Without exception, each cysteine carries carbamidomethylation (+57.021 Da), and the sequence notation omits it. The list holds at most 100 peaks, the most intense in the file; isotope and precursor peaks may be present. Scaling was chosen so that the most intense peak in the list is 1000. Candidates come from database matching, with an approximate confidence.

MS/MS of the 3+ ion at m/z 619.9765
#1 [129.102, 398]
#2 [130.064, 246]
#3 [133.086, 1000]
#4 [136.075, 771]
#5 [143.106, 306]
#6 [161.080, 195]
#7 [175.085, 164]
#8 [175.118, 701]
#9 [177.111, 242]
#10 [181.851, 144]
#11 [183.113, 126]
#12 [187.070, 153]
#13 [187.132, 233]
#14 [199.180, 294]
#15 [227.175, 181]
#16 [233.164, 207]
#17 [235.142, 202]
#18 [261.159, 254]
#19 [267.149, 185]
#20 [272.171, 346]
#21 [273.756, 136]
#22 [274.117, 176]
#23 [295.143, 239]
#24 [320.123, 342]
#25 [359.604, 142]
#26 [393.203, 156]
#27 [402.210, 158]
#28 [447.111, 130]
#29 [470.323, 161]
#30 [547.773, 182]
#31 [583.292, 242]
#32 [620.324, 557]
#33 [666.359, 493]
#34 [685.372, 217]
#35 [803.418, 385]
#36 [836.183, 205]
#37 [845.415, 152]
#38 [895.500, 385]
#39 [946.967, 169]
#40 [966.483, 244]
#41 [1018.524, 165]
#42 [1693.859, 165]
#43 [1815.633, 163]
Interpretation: GDFFLLAGAYHTVYQR
Estimated confidence: highly likely
Lower-ranked matches: none
Chemical formula: C88H124N22O23
Calculated mass: 1856.9210 Da
Precursor mass error: -7.1 ppm
Intensity explained: 31%
Cleavages seen: 7 of 15
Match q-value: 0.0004
From protein: Uncharacterized protein (NITMOv2_0585, A0A0K2G7S2)
Residues: 75-90
Taxon: Nitrospira moscoviensis
Stretches of unproven order: G1-F3, F4-L6, G8-A9, T12-Q15
What each peak is: 136.075 (imm Y) | 175.118 (y1) | 320.123 (b3) | 393.203 (y6-H2O^2) | 402.210 (y6^2) | 547.773 (y9^2) | 583.292 (y10^2) | 666.359 (y5) | 803.418 (y6) | 966.483 (y7)

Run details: The sample originates from Nitrospira moscoviensis. Recorded for this sample: run type: fraction series; strain: M-1; genome: NZ_CP011801.1; material: cells; medium: NOB mineral salts medium with nitrite; setting: membrane bioreactor, steady state; extract: soluble protein fraction, high pH reversed-phase fractionated; fraction: high pH fraction 8. For digestion, trypsin was used. The instrument used was Q Exactive.